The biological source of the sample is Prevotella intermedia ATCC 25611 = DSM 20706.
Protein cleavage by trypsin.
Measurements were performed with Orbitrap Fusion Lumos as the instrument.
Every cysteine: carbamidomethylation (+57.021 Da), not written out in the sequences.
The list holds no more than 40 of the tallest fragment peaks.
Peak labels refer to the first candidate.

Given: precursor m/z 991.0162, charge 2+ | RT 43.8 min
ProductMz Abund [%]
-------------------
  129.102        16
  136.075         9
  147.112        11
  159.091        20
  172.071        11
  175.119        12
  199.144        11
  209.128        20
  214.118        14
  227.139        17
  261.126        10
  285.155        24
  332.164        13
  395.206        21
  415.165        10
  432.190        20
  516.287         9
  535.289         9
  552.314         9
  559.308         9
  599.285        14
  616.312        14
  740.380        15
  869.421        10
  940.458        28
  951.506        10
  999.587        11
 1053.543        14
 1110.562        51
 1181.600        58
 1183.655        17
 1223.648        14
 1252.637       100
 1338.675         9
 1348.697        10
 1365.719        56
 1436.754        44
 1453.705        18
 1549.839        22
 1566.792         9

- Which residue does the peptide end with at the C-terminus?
  Arginine, symbol R.

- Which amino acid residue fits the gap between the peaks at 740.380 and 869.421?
  The residue mass of glutamate (E) is 129.043, which matches the gap of 129.041.

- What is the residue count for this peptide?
  The peptide is 19 residues long.

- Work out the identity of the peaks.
  172.07 (b2), 175.12 (y1), 261.13 (IM(ox) internal), 285.16 (b3), 332.16 (M(ox)LA internal), 415.17 (b4-NH3), 432.19 (b4), 516.29 (y4), 552.31 (b6-CH4SO), 599.29 (b6-NH3), 616.31 (b6), 740.38 (y6), 869.42 (y7), 940.46 (y8), 1053.54 (y9), 1110.56 (y10), 1181.60 (y11), 1223.65 (b13-H2O), 1252.64 (y12), 1348.70 (y13-NH3), 1365.72 (y13), 1436.75 (y14), 1549.84 (y15)

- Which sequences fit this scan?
  1) NGIM(ox)LAIAAGIAESHNLNR (99%)